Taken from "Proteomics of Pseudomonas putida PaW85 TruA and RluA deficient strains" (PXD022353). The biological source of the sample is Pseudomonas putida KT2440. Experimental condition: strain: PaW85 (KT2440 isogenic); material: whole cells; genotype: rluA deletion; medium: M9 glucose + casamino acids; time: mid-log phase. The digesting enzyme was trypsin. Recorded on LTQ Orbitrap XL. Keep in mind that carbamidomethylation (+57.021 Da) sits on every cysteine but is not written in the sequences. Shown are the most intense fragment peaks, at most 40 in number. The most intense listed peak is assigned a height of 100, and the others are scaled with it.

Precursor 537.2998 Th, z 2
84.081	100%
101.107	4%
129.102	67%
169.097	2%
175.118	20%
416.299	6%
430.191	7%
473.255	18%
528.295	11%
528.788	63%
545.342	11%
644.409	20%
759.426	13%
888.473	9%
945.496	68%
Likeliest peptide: KGEDVEKLR - 0.99
Mods: none | Precursor error: -2.4 ppm | Explained intensity: 84% | Order taken from the database: K7-L8
Fragment matches:
84.081	100% imm K-NH3
101.107	4% a1+
129.102	67% ?
169.097	2% b2-NH3+
175.118	20% y1+
416.299	6% y3+
430.191	7% b4+
473.255	18% y8++
528.295	11% prec-H2O++
528.788	63% prec-NH3++
545.342	11% y4+
644.409	20% y5+
759.426	13% y6+
888.473	9% y7+
945.496	68% y8+